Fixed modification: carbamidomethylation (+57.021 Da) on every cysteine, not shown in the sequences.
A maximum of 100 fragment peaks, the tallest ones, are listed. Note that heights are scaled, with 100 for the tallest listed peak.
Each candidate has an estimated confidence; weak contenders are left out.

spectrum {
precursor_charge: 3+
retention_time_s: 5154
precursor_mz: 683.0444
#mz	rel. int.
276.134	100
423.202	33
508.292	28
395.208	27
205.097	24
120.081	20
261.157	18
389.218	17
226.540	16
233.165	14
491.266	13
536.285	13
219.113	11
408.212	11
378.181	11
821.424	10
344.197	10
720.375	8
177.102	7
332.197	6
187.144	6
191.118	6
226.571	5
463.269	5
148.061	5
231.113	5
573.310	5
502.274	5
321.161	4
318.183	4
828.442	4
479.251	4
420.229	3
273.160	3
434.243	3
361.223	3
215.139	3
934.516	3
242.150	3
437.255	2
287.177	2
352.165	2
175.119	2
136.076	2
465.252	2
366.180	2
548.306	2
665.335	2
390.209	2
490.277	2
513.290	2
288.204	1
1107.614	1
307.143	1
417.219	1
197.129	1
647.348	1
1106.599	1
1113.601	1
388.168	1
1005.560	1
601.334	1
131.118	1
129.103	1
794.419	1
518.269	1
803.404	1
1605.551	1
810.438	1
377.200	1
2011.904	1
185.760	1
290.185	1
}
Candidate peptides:
  TIEKENLLTALTFAANAAR [90%]
Formula: C90H151N25O29
Calculated monoisotopic mass: 2046.1110 Da
Precursor error: +0.2 ppm
Matched intensity: 14%
Bonds covered: 10 of 18
Protein match: Actin-like ATPase domain-containing protein (FOMPIDRAFT_1168206, S8DXH0)
Precursor neutral mass: 2046.111 Da
Order not fixed by the main ion series: T1-I2, E3-L7, A15-A18
Peaks accounted for:
immonium F 120.081
y1 175.119
a2 187.144
b2-H2O 197.129
b2 215.139
y5 502.274
b10-H2O++ 548.306
y6 573.310
y12-H2O++ 601.334
y7 720.375
y8-H2O 803.404
b7-H2O 810.438
y8 821.424
b7 828.442
y9 934.516
y10 1005.560
y11 1106.599
b10 1113.601

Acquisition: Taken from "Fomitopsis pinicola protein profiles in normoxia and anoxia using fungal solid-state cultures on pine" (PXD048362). Sample origin: Fomitopsis pinicola. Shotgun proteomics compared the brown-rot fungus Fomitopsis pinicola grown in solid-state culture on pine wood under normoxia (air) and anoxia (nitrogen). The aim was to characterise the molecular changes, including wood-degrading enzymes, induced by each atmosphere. Digestion: trypsin. The mass spectrometer was Orbitrap Exploris 480.